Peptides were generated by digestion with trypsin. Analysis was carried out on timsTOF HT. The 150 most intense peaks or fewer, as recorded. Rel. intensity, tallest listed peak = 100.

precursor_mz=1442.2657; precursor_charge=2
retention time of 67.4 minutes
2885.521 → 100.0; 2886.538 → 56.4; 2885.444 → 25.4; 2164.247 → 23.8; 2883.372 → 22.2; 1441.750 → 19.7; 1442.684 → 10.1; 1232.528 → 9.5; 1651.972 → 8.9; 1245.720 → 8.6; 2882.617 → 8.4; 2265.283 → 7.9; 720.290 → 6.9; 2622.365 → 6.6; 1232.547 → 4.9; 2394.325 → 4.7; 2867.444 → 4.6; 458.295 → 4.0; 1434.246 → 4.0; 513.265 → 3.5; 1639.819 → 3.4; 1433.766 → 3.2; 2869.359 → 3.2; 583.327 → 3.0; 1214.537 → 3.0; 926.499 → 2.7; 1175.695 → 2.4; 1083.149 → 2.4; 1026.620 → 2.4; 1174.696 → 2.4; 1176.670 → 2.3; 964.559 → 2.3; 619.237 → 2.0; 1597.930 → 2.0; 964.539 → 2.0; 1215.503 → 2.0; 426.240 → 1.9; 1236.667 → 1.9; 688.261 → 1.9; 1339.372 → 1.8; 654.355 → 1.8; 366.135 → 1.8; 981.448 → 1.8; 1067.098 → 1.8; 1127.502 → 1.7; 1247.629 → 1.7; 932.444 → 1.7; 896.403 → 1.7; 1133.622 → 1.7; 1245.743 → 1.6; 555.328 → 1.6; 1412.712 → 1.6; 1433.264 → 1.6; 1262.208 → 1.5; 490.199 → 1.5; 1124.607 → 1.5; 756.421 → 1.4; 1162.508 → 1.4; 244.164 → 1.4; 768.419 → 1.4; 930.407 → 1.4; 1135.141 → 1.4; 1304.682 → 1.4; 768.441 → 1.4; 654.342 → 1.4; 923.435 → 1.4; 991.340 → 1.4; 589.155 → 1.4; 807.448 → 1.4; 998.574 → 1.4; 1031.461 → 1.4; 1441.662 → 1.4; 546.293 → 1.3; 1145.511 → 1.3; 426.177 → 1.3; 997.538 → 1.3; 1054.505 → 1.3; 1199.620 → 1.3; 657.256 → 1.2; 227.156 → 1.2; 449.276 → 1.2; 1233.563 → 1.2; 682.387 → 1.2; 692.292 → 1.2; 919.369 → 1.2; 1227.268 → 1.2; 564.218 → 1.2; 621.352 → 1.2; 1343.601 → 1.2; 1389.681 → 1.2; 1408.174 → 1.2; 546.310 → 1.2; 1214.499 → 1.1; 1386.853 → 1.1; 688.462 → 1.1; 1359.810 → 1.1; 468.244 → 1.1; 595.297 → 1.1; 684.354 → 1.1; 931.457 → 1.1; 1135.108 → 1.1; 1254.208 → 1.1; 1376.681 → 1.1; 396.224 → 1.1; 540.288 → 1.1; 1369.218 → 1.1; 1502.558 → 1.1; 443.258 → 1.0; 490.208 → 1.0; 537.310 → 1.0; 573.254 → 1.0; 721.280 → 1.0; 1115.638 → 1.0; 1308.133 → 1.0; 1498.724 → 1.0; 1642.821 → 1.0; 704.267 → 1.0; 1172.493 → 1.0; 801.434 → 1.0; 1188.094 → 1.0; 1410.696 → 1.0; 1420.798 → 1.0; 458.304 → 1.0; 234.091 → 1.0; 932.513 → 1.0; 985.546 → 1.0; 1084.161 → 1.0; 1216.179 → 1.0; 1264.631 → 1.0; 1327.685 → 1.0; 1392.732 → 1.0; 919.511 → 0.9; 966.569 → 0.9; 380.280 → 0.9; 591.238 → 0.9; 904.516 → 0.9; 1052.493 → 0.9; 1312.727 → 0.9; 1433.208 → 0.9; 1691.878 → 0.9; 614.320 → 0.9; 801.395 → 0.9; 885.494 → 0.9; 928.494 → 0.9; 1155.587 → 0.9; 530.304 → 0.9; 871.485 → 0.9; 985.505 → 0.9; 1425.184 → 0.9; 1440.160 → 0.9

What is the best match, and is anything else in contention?
TC(cam)DIETPITNSPPVIAPLPVFYTIPK [confident, 99%]

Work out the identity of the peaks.
2164.247: y20, 1651.972: y15, 1245.720: y11, 2265.283: y21, 720.290: b6, 2622.365: b24-H2O, 1232.547: b11, 2394.325: y22, 458.295: y4, 513.265: int. PITNS, 1433.766: p-NH3^2, 1214.537: b11-H2O, 1175.695: y10+i, 1174.696: y10, 964.559: y8, 619.237: b5, 1215.503: b11-NH3, 1127.502: b10-H2O, 1433.264: p-H2O^2, 490.199: b4, 244.164: y2, 768.419: y6, 930.407: b8, 1031.461: b9, 1145.511: b10, 692.292: a6, 621.352: y5, 1254.208: y23^2, 234.091: a2, 591.238: a5

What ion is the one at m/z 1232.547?
The peak at m/z 1232.547 comes from b11, that is, the first 11 residues (TCDIETPITNS), charge 1+.

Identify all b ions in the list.
b4, b5, b6, b8, b9, b10 and b11.

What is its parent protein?
T9SS C-terminal target domain-containing protein (D1631_17420, A0A3M7TKX8), residues 405 to 430; it is shared, with other genes numbering 1.

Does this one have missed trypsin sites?
Count: 0.